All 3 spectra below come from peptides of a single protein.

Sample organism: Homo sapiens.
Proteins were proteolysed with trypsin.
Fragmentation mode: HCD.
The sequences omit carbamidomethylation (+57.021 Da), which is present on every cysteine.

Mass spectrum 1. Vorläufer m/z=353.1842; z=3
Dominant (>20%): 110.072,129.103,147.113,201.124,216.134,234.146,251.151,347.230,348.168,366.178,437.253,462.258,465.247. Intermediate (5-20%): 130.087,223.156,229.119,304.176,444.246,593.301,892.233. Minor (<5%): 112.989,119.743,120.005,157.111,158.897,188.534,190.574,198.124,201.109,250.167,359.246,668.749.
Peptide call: HLDVMDLSK (prob. 99%)
Matched peaks:
y1 147.113
y2 234.146
y3 347.230
y4 462.258
y5 593.301
b2 251.151
b3 366.178
b4 465.247
y1-H2O 129.103
y1-NH3 130.087
y2-H2O 216.134
y4-H2O 444.246
b3-H2O 348.168
a2 223.156
a4 437.253
internal-LS 201.124
internal-LD 229.119
H immonium 110.072

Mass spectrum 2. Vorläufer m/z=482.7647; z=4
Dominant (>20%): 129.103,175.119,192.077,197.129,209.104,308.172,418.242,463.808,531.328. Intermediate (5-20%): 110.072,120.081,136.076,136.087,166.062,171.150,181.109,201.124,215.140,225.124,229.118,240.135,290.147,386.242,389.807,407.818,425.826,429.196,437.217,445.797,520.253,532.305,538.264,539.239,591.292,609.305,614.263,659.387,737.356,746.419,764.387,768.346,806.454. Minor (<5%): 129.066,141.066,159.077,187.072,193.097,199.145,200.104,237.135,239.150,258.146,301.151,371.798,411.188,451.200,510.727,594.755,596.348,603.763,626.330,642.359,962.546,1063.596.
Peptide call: AHVETAQKTGVFQLKDR (prob. 99%)
Matched peaks:
y1 175.119
y2 290.147
y3 418.242
y4 531.328
y5 659.387
y6 806.454
y8 962.546
y9 1063.596
y9^2+ 532.305
y10^2+ 596.348
y13^2+ 746.419
b2 209.104
b3 308.172
b4 437.217
b5 538.264
b6 609.305
b7 737.356
y5-NH3 642.359
b5-H2O 520.253
b6-H2O 591.292
b12-H2O^2+ 626.330
a2 181.109
internal-TG-H2O 141.066
internal-TG 159.077
internal-AQ 200.104
internal-VE-CO 201.124
internal-VE 229.118
internal-HV 237.135
internal-TGV-H2O 240.135
internal-TGV 258.146
internal-TAQ 301.151
internal-KTGV 386.242
H immonium 110.072
F immonium 120.081

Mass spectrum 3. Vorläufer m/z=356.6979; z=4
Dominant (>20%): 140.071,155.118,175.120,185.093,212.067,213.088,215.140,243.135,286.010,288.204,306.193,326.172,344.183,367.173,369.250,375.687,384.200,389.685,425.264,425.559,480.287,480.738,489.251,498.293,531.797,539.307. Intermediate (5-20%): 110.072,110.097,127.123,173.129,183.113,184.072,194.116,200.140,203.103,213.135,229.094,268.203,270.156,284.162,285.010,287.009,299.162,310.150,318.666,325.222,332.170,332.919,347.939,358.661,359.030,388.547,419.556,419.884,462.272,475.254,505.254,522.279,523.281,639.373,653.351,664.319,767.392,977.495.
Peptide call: LETLSLNNNHLR (prob. 99%)
Matched peaks:
y1 175.120
y2 288.204
y3 425.264
y3^2+ 213.135
y4 539.307
y4^2+ 270.156
y5 653.351
y6 767.392
y6^2+ 384.200
b2 243.135
b3 344.183
y4-NH3 522.279
y5-NH3^2+ 318.666
y6-NH3^2+ 375.687
y8-H2O^2+ 475.254
y9-H2O^2+ 531.797
b3-H2O 326.172
b6-H2O 639.373
a2 215.140
internal-NN 229.094
H immonium 110.072

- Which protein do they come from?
  Leucine-rich repeat-containing protein 57 (LRRC57, Q8N9N7).

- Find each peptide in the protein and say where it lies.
  AHVETAQKTGVFQLKDR (8-24), LETLSLNNNHLR (87-98), HLDVMDLSK (132-140).

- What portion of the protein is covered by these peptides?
  The protein has 239 residues and they cover 38 of them (16%).